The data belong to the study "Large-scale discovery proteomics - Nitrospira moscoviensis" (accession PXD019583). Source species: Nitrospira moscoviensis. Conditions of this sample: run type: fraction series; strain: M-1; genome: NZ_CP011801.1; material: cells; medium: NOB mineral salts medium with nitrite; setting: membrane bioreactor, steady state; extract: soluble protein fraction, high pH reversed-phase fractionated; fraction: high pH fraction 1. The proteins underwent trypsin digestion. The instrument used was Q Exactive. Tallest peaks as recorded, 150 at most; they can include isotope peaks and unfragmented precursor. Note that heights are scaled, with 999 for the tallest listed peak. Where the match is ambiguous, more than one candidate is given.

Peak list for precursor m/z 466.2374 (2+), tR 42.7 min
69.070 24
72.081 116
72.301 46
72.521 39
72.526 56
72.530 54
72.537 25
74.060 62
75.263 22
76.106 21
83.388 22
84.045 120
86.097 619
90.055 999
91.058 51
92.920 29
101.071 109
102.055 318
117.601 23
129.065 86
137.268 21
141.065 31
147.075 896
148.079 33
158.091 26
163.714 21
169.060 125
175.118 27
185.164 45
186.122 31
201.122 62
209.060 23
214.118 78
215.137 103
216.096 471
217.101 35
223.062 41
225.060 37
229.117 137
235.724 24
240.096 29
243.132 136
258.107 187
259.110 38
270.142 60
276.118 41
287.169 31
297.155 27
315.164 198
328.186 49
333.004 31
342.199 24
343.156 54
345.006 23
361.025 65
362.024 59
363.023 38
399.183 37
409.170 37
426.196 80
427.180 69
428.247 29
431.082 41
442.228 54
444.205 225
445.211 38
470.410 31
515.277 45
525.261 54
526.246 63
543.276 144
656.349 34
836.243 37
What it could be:
* TNVEVIEGA, very strong
Formula: C39H66N10O16; Monoisotopic mass: 930.4658 Da; Mass error: -6.0 ppm; Matched intensity: 80%; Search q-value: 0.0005; Order taken from the database: T1-N2
Peaks accounted for: y1 = 90.055; y2 = 147.075; y3 = 276.118; b2 = 216.096; b3 = 315.164; b4 = 444.205; b5 = 543.276; b6 = 656.349; y2-H2O = 129.065; y3-H2O = 258.107; b3-H2O = 297.155; b4-H2O = 426.196; b4-NH3 = 427.180; b5-H2O = 525.261; b5-NH3 = 526.246; a1 = 74.060; a3 = 287.169; a5 = 515.277; internal NV-CO = 186.122; internal VE-CO = 201.122; internal NV = 214.118; internal IE-CO = 215.137; internal VE = 229.117; internal IE = 243.132; internal VEV = 328.186; internal EVI = 342.199; internal NVE = 343.156; internal NVEV = 442.228; immonium V = 72.081; immonium E-H2O = 84.045; immonium L/I = 86.097; immonium E = 102.055; y1 13C = 91.058; y2 13C = 148.079; b2 13C = 217.101; y3-H2O 13C = 259.110; b4 13C = 445.211